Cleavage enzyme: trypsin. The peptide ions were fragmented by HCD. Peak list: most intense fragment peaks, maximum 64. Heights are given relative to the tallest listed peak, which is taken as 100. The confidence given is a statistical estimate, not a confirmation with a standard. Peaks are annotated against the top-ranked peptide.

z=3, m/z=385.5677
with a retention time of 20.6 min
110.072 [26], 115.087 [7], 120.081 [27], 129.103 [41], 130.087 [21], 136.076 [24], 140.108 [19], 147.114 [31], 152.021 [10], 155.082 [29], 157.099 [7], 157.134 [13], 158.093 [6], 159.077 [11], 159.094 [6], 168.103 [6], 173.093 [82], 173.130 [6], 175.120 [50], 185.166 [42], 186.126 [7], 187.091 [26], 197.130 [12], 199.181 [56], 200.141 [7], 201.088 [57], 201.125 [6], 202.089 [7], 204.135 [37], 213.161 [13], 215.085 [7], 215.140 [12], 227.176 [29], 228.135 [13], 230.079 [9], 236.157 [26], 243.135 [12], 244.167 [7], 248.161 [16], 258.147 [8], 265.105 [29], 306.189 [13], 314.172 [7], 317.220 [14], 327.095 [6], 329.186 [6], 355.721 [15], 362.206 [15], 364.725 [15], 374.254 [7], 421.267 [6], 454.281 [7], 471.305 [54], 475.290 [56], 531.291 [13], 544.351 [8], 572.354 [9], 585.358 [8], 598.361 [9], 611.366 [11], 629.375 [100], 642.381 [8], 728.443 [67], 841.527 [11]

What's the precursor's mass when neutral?
M = (m/z − 1.00728) × 3 = 1153.681 Da.

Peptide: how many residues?
The peptide is 11 residues long.

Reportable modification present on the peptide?
Modifications to report: none.

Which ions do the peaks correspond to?
175.120 [y1], 374.254 [y3], 471.305 [y4], 236.157 [y4^2+], 572.354 [y5], 629.375 [y6], 728.443 [y7], 364.725 [y7^2+], 841.527 [y8], 421.267 [y8^2+], 201.088 [b2], 314.172 [b3], 158.093 [y1-NH3], 454.281 [y4-NH3], 611.366 [y6-H2O], 306.189 [y6-H2O^2+], 355.721 [y7-H2O^2+], 173.093 [a2], 129.103 [VG-CO internal], 157.099 [VG internal], 159.077 [GT internal], 185.166 [LV-CO internal], 199.181 [LL-CO internal], 200.141 [AK internal], 213.161 [LV internal], 215.140 [EL-CO internal], 227.176 [LL internal], 243.135 [EL internal], 258.147 [VGT internal]

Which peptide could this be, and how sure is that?
AELLVGTPAKR
Estimated probability: 0.99
Not ruled out: none found